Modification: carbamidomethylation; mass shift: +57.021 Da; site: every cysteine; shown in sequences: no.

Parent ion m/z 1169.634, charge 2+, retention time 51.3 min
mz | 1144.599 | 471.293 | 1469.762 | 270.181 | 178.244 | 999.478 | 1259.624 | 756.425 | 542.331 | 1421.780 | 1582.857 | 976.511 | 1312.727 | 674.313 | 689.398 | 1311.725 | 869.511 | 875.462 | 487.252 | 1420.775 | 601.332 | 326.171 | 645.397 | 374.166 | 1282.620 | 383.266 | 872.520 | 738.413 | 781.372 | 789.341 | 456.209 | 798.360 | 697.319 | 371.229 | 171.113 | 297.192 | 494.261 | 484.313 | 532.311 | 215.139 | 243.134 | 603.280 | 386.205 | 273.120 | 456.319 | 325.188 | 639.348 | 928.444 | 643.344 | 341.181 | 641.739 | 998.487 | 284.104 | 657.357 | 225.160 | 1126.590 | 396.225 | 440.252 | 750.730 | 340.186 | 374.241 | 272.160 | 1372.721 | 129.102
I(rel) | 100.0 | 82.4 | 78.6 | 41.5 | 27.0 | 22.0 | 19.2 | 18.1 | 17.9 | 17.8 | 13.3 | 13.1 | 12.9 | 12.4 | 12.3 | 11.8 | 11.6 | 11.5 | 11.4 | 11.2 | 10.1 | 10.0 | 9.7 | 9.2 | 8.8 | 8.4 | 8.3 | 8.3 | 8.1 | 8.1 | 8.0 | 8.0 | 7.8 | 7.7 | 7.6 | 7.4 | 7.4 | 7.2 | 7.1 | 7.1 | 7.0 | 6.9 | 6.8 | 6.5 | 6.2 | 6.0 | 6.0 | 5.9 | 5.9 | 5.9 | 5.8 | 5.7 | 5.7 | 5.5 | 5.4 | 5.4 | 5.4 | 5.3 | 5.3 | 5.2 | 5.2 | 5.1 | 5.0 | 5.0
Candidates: {"GLVITSGQLPIDPATGEFAPGGIK": "99%"}
Formula: C106H172N26O33
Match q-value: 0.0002
Neutral mass: 2337.253 Da
Peak annotations:
374.241,y4
471.293,y5
542.331,y6
689.398,y7
875.462,y9
976.511,y10
1144.599,y12
1259.624,y13
1372.721,y14
1469.762,y15
1582.857,y16
171.113,b2
270.181,b3
383.266,b4
484.313,b5
756.425,b8
869.511,b9
129.102,y1-H2O
1126.590,y12-H2O
738.413,b8-H2O
456.319,a5
215.139,int IT
273.120,int SGQ
325.188,int PGGI
326.171,int PID
374.166,int TSGQ
386.205,int SGQL
396.225,int GQLP
456.209,int PATGE
494.261,int PIDPA
603.280,int PATGEF

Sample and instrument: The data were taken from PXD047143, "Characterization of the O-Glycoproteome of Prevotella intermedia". The biological material was derived from Prevotella intermedia ATCC 25611 = DSM 20706. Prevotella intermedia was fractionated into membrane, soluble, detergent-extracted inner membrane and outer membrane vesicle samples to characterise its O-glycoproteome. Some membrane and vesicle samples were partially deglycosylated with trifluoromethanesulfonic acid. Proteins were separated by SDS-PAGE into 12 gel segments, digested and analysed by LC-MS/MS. Sample conditions: strain: ATCC 25611. Digest: trypsin. Which instrument and fragmentation? Orbitrap Fusion Lumos and HCD.